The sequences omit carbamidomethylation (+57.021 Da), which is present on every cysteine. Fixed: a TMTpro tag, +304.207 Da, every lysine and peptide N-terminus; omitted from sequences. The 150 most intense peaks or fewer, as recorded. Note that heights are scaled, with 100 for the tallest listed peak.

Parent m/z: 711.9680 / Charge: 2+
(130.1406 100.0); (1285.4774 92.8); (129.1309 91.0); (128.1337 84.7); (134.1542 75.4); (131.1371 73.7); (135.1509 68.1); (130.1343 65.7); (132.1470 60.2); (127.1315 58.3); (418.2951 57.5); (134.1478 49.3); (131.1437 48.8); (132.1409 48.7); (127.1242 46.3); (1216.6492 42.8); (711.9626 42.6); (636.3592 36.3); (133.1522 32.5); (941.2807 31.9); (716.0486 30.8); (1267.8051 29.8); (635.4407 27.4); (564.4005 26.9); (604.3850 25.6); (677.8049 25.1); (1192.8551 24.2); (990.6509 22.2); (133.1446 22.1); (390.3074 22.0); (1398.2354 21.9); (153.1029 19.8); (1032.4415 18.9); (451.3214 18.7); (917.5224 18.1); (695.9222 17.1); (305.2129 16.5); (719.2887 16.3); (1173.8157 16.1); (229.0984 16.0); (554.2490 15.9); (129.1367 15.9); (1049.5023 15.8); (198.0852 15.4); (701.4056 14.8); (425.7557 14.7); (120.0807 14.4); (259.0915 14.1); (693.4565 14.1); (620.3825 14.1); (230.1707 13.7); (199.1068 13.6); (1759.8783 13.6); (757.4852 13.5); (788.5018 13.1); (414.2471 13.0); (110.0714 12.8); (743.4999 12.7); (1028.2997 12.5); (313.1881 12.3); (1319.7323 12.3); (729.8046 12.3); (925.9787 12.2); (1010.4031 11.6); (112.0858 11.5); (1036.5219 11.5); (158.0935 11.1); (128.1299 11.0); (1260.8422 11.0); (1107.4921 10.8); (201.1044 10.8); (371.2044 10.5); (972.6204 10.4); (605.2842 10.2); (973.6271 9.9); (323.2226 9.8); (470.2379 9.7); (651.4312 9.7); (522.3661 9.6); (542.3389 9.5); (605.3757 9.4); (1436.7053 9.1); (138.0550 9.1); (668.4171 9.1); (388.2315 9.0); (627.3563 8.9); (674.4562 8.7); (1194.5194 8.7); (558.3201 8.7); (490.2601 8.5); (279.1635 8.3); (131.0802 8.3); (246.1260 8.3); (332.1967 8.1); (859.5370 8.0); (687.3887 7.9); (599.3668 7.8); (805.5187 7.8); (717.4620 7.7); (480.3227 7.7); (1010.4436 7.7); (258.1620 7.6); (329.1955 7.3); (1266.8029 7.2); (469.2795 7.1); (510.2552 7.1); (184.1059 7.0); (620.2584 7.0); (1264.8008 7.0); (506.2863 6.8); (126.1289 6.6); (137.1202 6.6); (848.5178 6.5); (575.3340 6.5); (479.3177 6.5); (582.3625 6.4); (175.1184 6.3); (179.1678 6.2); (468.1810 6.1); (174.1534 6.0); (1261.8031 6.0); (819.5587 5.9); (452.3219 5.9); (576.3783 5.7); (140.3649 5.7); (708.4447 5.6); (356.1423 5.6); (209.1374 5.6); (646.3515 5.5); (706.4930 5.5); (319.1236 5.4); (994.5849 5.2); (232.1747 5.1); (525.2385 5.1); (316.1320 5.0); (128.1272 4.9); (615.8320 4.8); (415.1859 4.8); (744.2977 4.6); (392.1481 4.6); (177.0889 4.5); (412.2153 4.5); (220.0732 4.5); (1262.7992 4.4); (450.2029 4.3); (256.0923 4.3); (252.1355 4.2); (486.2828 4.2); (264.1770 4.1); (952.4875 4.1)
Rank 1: LWLAALK
Confidence in the match: 99%
Theoretical neutral mass: 1421.9256 Da
Mass error: -2.9 ppm
Bond coverage: 6 of 6
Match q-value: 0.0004
Protein match: HEAT repeat-containing protein 5B (HEATR5B, Q9P2D3)
Residues: 1483-1489
Stretches of unproven order: none
Assigned peaks: tag reporter = 126.1289 | tag reporter = 127.1242 | tag reporter = 127.1315 | tag reporter = 128.1272 | tag reporter = 128.1299 | tag reporter = 128.1337 | tag reporter = 129.1309 | tag reporter = 129.1367 | tag reporter = 130.1343 | tag reporter = 130.1406 | tag reporter = 131.1371 | tag reporter = 131.1437 | tag reporter = 132.1409 | tag reporter = 132.1470 | tag reporter = 133.1446 | tag reporter = 133.1522 | tag reporter = 134.1478 | tag reporter = 134.1542 | tag reporter = 135.1509 | whole tag = 305.2129 | a1 = 390.3074 | b1 = 418.2951 | y1 = 451.3214 | y1+i = 452.3219 | y2 = 564.4005 | a2 = 576.3783 | b2 = 604.3850 | y3 = 635.4407 | b3 = 717.4620 | b4 = 788.5018 | y5 = 819.5587 | b5 = 859.5370 | b6 = 972.6204 | b6+i = 973.6271

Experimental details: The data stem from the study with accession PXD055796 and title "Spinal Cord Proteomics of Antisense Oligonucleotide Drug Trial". The sample analysed here came from Homo sapiens. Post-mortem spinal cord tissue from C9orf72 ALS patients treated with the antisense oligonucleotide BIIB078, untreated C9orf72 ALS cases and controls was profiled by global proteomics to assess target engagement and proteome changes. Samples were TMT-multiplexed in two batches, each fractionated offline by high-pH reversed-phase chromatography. Sample conditions: run type: fraction series; material: spinal cord tissue; extract: high-pH reversed-phase peptide fraction; fraction: 62. Proteolysis: trypsin. Precursors were fragmented using HCD; instrument: Orbitrap Astral.